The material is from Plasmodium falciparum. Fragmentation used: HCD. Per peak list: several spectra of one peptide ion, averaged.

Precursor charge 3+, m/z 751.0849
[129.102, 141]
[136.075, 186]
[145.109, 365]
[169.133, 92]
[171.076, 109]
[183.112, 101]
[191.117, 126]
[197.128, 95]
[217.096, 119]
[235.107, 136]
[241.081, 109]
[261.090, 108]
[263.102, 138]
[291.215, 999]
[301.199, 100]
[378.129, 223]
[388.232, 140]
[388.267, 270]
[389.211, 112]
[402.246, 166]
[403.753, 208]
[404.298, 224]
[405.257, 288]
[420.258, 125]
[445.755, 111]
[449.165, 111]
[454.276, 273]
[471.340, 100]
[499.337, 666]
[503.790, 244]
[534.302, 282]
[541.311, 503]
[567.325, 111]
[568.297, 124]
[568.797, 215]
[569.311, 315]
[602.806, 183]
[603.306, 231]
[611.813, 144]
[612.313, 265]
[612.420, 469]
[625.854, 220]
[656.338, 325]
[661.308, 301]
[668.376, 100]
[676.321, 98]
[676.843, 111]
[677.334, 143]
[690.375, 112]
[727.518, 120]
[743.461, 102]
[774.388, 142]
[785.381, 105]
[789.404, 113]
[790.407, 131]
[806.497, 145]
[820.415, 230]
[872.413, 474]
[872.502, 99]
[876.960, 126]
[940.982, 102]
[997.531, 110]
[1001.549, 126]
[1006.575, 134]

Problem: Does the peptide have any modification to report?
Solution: Yep: an iTRAQ 4-plex tag on the N-terminus, an iTRAQ 4-plex tag on K12 and an iTRAQ 4-plex tag on K15.

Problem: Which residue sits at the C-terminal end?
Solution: K = lysine.

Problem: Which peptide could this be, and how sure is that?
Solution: (itraq4)-LIQLMEEIMAEK(itraq4)ENK(itraq4)
Reliability: 99%
Runners-up: nothing close

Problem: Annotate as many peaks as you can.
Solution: whole tag at 145.109, ME internal at 261.090, y(1)+ at 291.215, y(2)-NH3+ at 388.232, EK(itraq4) internal at 402.246, y(4)++ at 403.753, y(2)+ at 405.257, a(3)+ at 471.340, b(3)+ at 499.337, y(6)++ at 503.790, y(3)+ at 534.302, y(7)++ at 569.311, b(4)+ at 612.420, y(8)++ at 625.854, y(9)++ at 690.375, b(5)+ at 743.461, y(4)+ at 806.497, y(11)++ at 820.415, b(6)+ at 872.502, y(12)++ at 876.960, y(13)++ at 940.982, y(14)++ at 997.531, b(7)+ at 1001.549, y(6)+ at 1006.575

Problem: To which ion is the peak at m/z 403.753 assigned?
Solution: What appears at m/z 403.753 is y(4)++, namely the last 4 residues (KENK), charge 2+.

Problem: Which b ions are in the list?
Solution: b3, b4, b5, b6 and b7.